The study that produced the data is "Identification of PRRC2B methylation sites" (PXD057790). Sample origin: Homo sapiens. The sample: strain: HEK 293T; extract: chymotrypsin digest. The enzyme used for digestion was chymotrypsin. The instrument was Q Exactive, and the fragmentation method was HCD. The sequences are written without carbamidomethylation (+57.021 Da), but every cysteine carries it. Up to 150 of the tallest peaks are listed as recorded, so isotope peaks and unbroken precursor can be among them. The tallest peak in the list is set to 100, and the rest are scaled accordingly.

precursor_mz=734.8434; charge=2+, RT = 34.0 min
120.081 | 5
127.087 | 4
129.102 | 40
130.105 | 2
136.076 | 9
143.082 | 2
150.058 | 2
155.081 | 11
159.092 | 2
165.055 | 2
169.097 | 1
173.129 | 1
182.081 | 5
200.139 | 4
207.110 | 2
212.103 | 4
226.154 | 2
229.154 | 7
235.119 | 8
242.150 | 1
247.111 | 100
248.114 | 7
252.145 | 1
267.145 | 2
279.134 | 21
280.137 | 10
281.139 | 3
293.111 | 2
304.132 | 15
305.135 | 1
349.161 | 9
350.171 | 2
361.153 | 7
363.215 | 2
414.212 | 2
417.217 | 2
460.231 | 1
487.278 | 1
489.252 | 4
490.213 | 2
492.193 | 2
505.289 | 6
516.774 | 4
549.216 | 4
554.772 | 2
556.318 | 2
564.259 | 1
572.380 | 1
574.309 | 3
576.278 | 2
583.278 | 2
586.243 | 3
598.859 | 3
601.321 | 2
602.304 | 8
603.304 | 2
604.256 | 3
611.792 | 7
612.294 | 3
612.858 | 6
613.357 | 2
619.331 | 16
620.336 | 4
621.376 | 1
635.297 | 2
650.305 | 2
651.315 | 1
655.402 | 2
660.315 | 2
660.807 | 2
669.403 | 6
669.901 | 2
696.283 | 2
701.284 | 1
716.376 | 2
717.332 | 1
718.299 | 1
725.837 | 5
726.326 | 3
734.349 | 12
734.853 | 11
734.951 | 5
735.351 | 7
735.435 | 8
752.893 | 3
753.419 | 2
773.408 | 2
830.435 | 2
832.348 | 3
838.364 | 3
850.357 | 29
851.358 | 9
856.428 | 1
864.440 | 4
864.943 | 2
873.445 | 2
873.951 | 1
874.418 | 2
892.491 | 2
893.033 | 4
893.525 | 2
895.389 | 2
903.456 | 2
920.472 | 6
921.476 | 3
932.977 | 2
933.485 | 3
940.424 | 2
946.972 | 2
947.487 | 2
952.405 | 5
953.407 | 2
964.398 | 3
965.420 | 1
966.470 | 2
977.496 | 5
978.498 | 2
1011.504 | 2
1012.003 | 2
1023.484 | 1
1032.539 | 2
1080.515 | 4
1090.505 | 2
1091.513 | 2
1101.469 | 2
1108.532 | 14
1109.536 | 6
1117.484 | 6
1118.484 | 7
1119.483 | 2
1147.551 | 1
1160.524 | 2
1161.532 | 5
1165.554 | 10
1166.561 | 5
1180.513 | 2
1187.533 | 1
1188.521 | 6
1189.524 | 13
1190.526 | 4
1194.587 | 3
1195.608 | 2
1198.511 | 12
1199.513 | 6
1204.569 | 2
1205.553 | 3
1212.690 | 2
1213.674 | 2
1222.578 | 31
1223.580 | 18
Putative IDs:
1. AAKPHNPGFGMGGPM	0.99
Modifications: none | Calculated monoisotopic mass: 1467.6751 Da | Precursor error: -2.0 ppm | Explained intensity: 56% | Backbone bonds with an ion: 13 of 14 | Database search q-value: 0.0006 | From protein: Interleukin enhancer-binding factor 3 (ILF3, Q12906) | Location: 615-629 | Taxon: Homo sapiens | Peptide ends: one end was not made by the enzyme
Fragment annotation:
- y2, 247.11
- b13, 1222.58
- y9, 850.36
- b13 13C, 1223.58
- b6, 619.33
- y3, 304.13
- b11, 1108.53
- y12, 1198.51
- int. PG, 155.08
- b12, 1165.55
- y9 13C, 851.36
- int. PHN, 349.16
- b6-NH3, 602.30
- int. PH, 235.12
- y4, 361.15
- b13++, 611.79
- y2 13C, 248.11
- b11 13C, 1109.54
- b9, 920.47
- y12 13C, 1199.51
- b5, 505.29
- Imm-F, 120.08
- b12 13C, 1166.56
- precursor-H2O++, 725.84
- b10, 977.50
- int. NP, 212.10
- y6, 549.22
- b10++, 489.25
- int. AK, 200.14
- int. PG-CO, 127.09
- b6 13C, 620.34
- b13++ 13C, 612.29
- b13-NH3, 1205.55
- y10, 964.40
- b9 13C, 921.48
- a13, 1194.59
- precursor-NH3++, 726.33
- b14++, 660.32
- b8, 773.41
- y7, 696.28
- int. PGFGM, 490.21
- b12++, 583.28
- b6-NH3 13C, 603.30
- int. PHNPGF, 650.31
- y5, 492.19
- b10 13C, 978.50
- b7, 716.38
- int. KP, 226.15
- b6-H2O, 601.32
- b11++, 554.77
- b2, 143.08
- y1, 150.06
- int. KPH, 363.22
- b13-H2O, 1204.57
- y11, 1101.47
- y3 13C, 305.14
- b5-H2O, 487.28
- b12-H2O, 1147.55